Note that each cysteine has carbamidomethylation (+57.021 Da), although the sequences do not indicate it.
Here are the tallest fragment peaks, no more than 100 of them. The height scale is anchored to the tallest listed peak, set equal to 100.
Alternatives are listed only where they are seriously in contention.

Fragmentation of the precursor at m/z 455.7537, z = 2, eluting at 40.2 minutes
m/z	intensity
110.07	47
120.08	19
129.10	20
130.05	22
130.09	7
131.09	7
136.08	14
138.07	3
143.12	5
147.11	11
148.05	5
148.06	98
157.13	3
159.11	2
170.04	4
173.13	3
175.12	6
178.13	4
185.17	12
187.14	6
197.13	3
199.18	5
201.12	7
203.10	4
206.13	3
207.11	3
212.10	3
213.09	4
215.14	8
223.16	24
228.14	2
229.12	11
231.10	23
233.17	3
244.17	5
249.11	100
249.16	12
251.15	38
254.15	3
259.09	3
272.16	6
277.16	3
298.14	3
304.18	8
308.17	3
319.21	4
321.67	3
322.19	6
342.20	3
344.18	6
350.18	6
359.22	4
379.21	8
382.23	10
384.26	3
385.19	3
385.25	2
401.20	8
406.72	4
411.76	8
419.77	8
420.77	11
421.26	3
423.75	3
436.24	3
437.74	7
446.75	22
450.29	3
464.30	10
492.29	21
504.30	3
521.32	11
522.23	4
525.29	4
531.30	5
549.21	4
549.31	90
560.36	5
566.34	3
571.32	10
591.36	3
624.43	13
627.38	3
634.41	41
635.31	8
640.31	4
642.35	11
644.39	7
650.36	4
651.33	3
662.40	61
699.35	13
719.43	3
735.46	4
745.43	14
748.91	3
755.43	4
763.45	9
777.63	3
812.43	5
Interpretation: HLAGLGLTE (prob. 0.99)
Monoisotopic mass: 909.4920 Da
Bond coverage: 7 of 8
Observed mass: 909.493 Da
Termini: one end was not made by the enzyme
Order not shown by the fragments: H1-L2
Peaks accounted for: Imm-H 110.07; y1-18 130.05; y1 148.06; internal LT-28 187.14; internal LT-18 197.13; internal LT 215.14; a2 223.16; internal GLG 228.14; y2-18 231.10; y2 249.11; b2 251.15; internal GLT-18 254.15; internal GLT 272.16; b3-18 304.18; b3 322.19; y3-18 344.18; b4 379.21; b8^2 382.23; y4-18 401.20; p-18^2 446.75; a5 464.30; b5 492.29; a6 521.32; b6-18 531.30; b6 549.31; a7 634.41; y7-18 642.35; b7-18 644.39; b7 662.40; a8 735.46; b8-18 745.43; y8-18 755.43; b8 763.45

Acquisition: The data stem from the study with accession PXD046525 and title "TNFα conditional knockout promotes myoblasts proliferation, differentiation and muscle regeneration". Sample source (organism): Mus musculus. Experimental condition: material: primary myoblasts; genotype: floxed control (Tnf flox); time: 2 days differentiation; extract: nuclear protein fraction. Proteolysis: trypsin. Fragment spectra were generated by HCD and measured on Orbitrap Exploris 480.